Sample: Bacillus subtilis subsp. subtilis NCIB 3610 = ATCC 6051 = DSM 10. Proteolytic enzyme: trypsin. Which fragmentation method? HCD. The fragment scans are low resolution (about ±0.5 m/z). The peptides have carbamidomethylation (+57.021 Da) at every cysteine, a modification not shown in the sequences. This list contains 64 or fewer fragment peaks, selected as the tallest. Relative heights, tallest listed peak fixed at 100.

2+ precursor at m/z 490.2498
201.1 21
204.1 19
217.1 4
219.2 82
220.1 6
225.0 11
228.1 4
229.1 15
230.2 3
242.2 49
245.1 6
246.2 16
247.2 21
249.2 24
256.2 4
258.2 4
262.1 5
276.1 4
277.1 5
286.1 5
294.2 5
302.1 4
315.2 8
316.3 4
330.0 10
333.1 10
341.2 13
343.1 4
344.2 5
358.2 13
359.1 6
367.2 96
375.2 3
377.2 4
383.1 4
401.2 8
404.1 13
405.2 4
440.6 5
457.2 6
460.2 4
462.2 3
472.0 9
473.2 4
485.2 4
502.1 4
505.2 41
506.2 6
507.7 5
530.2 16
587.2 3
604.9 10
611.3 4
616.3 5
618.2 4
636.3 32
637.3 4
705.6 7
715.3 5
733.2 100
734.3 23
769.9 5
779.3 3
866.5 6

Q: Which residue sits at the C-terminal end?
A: It is lysine (K).

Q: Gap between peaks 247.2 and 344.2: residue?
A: A residue mass of 97.1, that of proline (P), matches the observed gap of 97.0.

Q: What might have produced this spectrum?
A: VFPMTAEGK [confident]

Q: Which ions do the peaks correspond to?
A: 204.1 y2, 333.1 y3, 404.1 y4, 505.2 y5, 636.3 y6, 733.2 y7, 367.2 y7++, 440.6 y8++, 247.2 b2, 344.2 b3, 315.2 y3-H2O, 618.2 y6-H2O, 715.3 y7-H2O, 358.2 y7-H2O++, 229.1 b2-H2O, 457.2 b4-H2O, 219.2 a2, 405.2 y4 13C, 506.2 y5 13C, 637.3 y6 13C, 734.3 y7 13C

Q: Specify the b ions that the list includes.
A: b2 and b3.